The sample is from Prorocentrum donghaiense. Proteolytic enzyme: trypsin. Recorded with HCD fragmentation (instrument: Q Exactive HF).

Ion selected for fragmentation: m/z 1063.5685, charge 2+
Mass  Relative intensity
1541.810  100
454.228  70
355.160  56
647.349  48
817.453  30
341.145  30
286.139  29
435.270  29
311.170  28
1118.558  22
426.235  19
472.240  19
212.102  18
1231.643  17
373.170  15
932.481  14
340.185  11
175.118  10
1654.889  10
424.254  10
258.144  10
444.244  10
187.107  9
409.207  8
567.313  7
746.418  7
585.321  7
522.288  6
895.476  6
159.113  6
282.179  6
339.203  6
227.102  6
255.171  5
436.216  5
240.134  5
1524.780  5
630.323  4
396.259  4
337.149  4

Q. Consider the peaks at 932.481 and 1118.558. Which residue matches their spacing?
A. The observed gap, 186.077, agrees with the residue mass of tryptophan (W), 186.079.

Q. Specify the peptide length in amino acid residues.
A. Residue count: 19.

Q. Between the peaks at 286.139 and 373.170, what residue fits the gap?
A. Peak-to-peak difference 87.031; matches serine (S), residue mass 87.032.

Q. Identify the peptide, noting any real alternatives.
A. DGLSVIPNVLWDAVPDFLR 0.99

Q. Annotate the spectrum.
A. [(159.11, "SV-CO internal"), (175.12, "y1"), (187.11, "SV internal"), (212.10, "PN internal"), (258.14, "a3"), (286.14, "b3"), (311.17, "PNV internal"), (355.16, "b4-H2O"), (373.17, "b4"), (424.25, "VIPN internal"), (435.27, "y3"), (444.24, "a5"), (454.23, "b5-H2O"), (472.24, "b5"), (567.31, "b6-H2O"), (585.32, "b6"), (630.32, "y5-NH3"), (647.35, "y5"), (746.42, "y6"), (817.45, "y7"), (932.48, "y8"), (1118.56, "y9"), (1231.64, "y10"), (1524.78, "y13-NH3"), (1541.81, "y13"), (1654.89, "y14")]